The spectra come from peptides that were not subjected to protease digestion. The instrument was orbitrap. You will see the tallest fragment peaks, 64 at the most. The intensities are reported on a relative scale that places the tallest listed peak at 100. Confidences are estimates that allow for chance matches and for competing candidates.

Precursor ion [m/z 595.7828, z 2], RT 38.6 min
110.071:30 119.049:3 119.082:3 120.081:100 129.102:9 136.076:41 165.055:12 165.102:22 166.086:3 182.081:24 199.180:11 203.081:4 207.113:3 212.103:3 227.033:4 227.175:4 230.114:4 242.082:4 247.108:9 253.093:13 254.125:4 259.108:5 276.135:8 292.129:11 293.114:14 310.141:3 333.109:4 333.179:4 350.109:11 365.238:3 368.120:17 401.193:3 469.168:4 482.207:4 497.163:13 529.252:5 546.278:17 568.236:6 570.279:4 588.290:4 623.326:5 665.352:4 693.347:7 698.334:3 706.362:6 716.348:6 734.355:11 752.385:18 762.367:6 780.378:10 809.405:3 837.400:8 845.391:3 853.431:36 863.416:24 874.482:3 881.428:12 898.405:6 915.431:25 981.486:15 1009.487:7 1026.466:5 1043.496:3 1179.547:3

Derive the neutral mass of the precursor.
Subtract 1.00728 from the m/z and multiply the result by 2: 1189.551 Da.

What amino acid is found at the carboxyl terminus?
It is tyrosine (Y).

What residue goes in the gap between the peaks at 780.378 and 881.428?
It works out to 101.050, which fits threonine (T) (residue mass 101.048).

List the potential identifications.
FQNRFSTQY (almost certain, 99%)

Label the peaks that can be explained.
m/z 120.081: immonium F
m/z 136.076: immonium Y
m/z 182.081: y1
m/z 212.103: internal TQ-H2O
m/z 230.114: internal TQ
m/z 259.108: b2-NH3
m/z 276.135: b2
m/z 292.129: y2-H2O
m/z 293.114: y2-NH3
m/z 310.141: y2
m/z 529.252: b4-NH3
m/z 546.278: b4
m/z 665.352: a5
m/z 693.347: b5
m/z 752.385: a6
m/z 762.367: b6-H2O
m/z 780.378: b6
m/z 853.431: a7
m/z 863.416: b7-H2O
m/z 881.428: b7
m/z 898.405: y7-NH3
m/z 915.431: y7
m/z 981.486: a8
m/z 1009.487: b8
m/z 1026.466: y8-NH3
m/z 1043.496: y8